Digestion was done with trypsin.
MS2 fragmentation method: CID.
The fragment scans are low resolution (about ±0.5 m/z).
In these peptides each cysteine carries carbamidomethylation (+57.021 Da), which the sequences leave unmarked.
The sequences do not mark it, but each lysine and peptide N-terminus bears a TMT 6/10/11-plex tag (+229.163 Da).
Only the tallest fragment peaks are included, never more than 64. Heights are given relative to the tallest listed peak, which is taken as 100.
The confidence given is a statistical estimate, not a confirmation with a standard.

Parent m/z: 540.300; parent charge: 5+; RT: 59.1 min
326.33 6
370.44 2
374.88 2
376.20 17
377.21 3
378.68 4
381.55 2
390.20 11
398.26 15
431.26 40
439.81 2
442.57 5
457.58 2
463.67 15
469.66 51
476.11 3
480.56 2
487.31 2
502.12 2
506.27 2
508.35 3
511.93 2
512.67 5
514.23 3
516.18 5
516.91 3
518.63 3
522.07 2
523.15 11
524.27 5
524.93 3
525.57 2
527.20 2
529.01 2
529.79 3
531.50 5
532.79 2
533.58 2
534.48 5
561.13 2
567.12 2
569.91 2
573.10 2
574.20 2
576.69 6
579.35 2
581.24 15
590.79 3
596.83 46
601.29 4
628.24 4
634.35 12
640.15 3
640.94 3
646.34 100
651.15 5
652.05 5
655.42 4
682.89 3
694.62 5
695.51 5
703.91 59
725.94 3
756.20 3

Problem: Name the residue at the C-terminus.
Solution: Lysine (K).

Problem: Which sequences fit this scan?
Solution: EKEEFAVPENSTVQQFK
Match probability: 99%

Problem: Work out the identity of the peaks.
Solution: y1 = 376.20 | y1 M+1 = 377.21 | y4 2+ = 390.20 | y2 = 523.15 | b6 2+ = 596.83 | y3-NH3 = 634.35 | b7 2+ = 646.34 | y10 2+ = 703.91